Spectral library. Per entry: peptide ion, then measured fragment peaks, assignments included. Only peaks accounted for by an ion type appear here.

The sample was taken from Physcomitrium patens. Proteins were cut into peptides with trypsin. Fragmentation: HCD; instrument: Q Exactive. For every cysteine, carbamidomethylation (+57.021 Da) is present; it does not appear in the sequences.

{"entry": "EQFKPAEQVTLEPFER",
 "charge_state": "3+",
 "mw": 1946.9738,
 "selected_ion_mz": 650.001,
 "peak_mz": [101.0713,102.0554,120.0809,169.0976,175.1187,187.1435,215.1391,240.0977,258.1081,274.6430,276.1680,298.1411,426.1998,548.2843,570.7866,677.3276,708.3604,708.8635,790.4080,830.4020,891.4565,940.4491,990.5210],
 "y": [24,26,47,13,29,18,28,25,26,20,13,19,18,100,17,57,17,17,47,20,86,23,25],
 "annotation": ["immonium Q","a1","immonium F","internal PA","y1","internal TL-CO","internal TL","b2-H2O","b2","y4^2+","internal FK","internal PAE","internal PAEQ","y4","b10-H2O^2+","y5","y12^2+","y12^2+ 13C","y6","b7","y7","b8-H2O","y8"]}
How sure: 99%

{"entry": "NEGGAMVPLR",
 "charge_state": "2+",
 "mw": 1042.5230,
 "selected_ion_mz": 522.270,
 "peak_mz": [102.0554,175.1192,216.0982,226.0823,244.0930,368.2298,385.2560,484.3245,615.3652,686.4032,743.4257,800.4470],
 "y": [23,18,47,26,33,14,44,20,28,9,24,100],
 "annotation": ["immonium E","y1","a2","b2-H2O","b2","y3-NH3","y3","y4","y5","y6","y7","y8"]}
How sure: 99%

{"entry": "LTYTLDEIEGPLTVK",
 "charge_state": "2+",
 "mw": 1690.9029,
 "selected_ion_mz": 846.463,
 "peak_mz": [136.0756,147.1125,187.1442,197.1282,215.1392,237.1225,247.1077,265.1164,347.2266,348.1536,360.1913,366.1657,461.2374,479.2493,557.3629,614.3901,743.4278,856.5097,985.5532,1100.5781,1213.6577,1314.6949,1477.7592],
 "y": [100,19,27,26,40,29,15,21,11,14,42,13,24,16,13,58,41,21,17,58,30,20,10],
 "annotation": ["immonium Y","y1","a2","b2-H2O","b2","internal TY-CO","internal TY-H2O","internal TY","y3","internal TYT-H2O","b3-H2O","internal TYT","b4-H2O","b4","y5","y6","y7","y8","y9","y10","y11","y12","y13"]}
How sure: 99%

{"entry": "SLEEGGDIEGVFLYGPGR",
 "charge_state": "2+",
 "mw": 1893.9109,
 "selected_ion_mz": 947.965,
 "peak_mz": [102.0554,173.1286,201.1232,241.0811,243.1334,259.0921,312.1577,329.1907,330.1650,386.2138,549.2790,662.3652,809.4285,965.5133,1094.5736,1207.6664,1379.6917,1436.6899],
 "y": [14,85,90,18,12,16,13,21,27,100,47,32,71,53,72,24,26,43],
 "annotation": ["immonium E","a2","b2","internal EE-H2O","internal LE","internal EE","b3-H2O","y3","b3","y4","y5","y6","y7","y9","y10","y11","y13","y14"]}
How sure: 99%

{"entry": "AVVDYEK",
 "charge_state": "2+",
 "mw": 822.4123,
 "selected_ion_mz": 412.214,
 "peak_mz": [129.1022,136.0753,143.1179,147.1125,171.1123,439.2184,554.2436,653.3166],
 "y": [16,31,100,16,22,16,16,43],
 "annotation": ["y1-H2O","immonium Y","a2","y1","b2","y3","y4","y5"]}
How sure: 90%